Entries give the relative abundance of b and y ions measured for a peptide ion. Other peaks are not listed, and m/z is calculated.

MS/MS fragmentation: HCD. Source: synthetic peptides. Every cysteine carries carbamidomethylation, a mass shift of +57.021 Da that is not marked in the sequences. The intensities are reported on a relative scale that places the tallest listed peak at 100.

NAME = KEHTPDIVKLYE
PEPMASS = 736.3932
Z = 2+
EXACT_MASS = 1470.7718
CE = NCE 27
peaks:
m/z 148.060 (7) [y1]
m/z 258.145 (8) [b2]
m/z 311.124 (45) [y2]
m/z 395.204 (21) [b3]
m/z 411.211 (3) [b7 2+]
m/z 424.208 (13) [y3]
m/z 460.745 (6) [b8 2+]
m/z 496.251 (36) [b4]
m/z 524.793 (37) [b9 2+]
m/z 552.303 (29) [y4]
m/z 581.335 (100) [b10 2+]
m/z 607.824 (28) [y10 2+]
m/z 651.371 (7) [y5]
m/z 662.867 (84) [b11 2+]
m/z 672.346 (10) [y11 2+]
m/z 708.331 (12) [b6]
m/z 764.455 (6) [y6]
m/z 821.415 (15) [b7]
m/z 920.484 (46) [b8]
m/z 976.535 (42) [y8]
m/z 1048.579 (25) [b9]
m/z 1077.583 (10) [y9]
m/z 1161.663 (10) [b10]
m/z 1214.642 (5) [y10]
m/z 1343.684 (2) [y11]

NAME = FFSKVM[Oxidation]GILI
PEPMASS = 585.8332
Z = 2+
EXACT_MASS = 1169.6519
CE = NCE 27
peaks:
m/z 132.102 (29) [y1]
m/z 245.186 (81) [y2]
m/z 295.144 (26) [b2]
m/z 382.176 (3) [b3]
m/z 407.202 (4) [b7 2+]
m/z 415.292 (2) [y4]
m/z 463.744 (27) [b8 2+]
m/z 520.286 (7) [b9 2+]
m/z 562.327 (3) [y5]
m/z 609.340 (5) [b5]
m/z 756.375 (12) [b6]
m/z 789.490 (5) [y7]
m/z 813.396 (20) [b7]
m/z 876.522 (48) [y8]
m/z 926.480 (100) [b8]
m/z 1023.591 (9) [y9]
m/z 1039.564 (27) [b9]

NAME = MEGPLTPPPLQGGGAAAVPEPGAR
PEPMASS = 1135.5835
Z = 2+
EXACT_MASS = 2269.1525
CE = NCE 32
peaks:
m/z 175.119 (2) [y1]
m/z 318.112 (3) [b3]
m/z 400.230 (22) [y4]
m/z 415.165 (1) [b4]
m/z 528.249 (2) [b5]
m/z 626.326 (28) [y6]
m/z 629.296 (6) [b6]
m/z 724.386 (6) [y16 2+]
m/z 725.394 (6) [y7]
m/z 726.349 (2) [b7]
m/z 772.913 (43) [y17 2+]
m/z 796.431 (3) [y8]
m/z 821.439 (100) [y18 2+]
m/z 867.468 (3) [y9]
m/z 871.963 (3) [y19 2+]
m/z 938.505 (1) [y10]
m/z 995.527 (2) [y11]
m/z 1052.548 (3) [y12]
m/z 1109.570 (16) [y13]
m/z 1237.628 (5) [y14]
m/z 1403.699 (1) [b15]
m/z 1447.765 (11) [y16]
m/z 1544.818 (17) [y17]
m/z 1641.871 (80) [y18]
m/z 1742.918 (4) [y19]